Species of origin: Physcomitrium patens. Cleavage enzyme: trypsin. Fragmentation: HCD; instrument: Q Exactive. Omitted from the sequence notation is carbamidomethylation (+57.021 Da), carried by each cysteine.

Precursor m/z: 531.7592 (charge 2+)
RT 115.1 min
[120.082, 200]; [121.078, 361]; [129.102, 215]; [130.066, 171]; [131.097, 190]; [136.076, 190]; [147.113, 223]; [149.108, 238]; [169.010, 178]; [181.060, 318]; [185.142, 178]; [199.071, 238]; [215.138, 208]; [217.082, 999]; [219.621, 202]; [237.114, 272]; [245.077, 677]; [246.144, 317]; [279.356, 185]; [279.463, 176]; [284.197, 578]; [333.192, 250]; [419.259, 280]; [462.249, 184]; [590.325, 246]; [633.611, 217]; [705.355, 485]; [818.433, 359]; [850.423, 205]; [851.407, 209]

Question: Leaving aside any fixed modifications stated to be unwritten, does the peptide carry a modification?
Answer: No modification to report.

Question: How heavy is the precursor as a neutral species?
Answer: In daltons, 1061.504, from (m/z − 1.00728) × 2.

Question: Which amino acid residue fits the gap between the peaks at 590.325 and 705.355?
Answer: Gap: 115.030 | Match: aspartate (D) | Residue mass: 115.027

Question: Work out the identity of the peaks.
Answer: 217.082: a2; 245.077: b2; 705.355: y6; 818.433: y7; 333.192: y2; 590.325: y5; 147.113: y1; 129.102: y1-H2O

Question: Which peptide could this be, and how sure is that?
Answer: DEIDSVAWK
P(correct): 99%
Other contenders: nothing close

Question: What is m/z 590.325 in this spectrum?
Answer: The m/z 590.325 peak is y5, meaning the last 5 residues (SVAWK), charge 1+.

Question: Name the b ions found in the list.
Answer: b2.

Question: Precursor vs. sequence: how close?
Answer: Error in ppm: +0.9 (calculated m/z 531.7587).